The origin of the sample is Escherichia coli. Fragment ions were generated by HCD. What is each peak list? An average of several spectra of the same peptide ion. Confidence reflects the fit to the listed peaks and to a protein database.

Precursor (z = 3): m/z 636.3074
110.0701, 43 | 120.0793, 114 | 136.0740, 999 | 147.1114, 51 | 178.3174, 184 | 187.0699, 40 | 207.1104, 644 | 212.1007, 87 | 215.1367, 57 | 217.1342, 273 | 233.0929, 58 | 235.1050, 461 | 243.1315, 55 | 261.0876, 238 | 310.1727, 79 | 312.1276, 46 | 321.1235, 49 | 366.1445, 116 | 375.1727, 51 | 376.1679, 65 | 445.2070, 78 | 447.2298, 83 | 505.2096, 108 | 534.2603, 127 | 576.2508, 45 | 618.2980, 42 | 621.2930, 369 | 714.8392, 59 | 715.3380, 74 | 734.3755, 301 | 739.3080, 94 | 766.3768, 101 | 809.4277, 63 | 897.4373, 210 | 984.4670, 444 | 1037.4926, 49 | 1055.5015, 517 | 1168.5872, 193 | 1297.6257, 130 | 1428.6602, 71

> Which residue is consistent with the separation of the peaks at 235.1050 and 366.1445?
The spacing comes out at 131.0395. That corresponds to methionine (M), residue mass 131.0405.

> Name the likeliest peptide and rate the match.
{"YAMLMEIASYISSHYK": "near certain, 99%"}

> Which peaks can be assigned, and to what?
imm H at 110.0701; imm Y at 136.0740; y1 at 147.1114; a2 at 207.1104; internal EI-CO at 215.1367; internal ME-CO at 233.0929; b2 at 235.1050; internal EI at 243.1315; internal ME at 261.0876; y2 at 310.1727; internal SSH at 312.1276; b3 at 366.1445; internal MLM at 376.1679; internal MEIA at 445.2070; y3 at 447.2298; internal MLME at 505.2096; y4 at 534.2603; y5 at 621.2930; y12²⁺ at 714.8392; y12²⁺ isotope at 715.3380; y6 at 734.3755; b6 at 739.3080; y7 at 897.4373; y8 at 984.4670; y9-H2O at 1037.4926; y9 at 1055.5015; y10 at 1168.5872; y11 at 1297.6257; y12 at 1428.6602

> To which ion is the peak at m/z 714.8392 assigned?
The peak at m/z 714.8392 is y12²⁺: the last 12 residues (MEIASYISSHYK), charge 2+.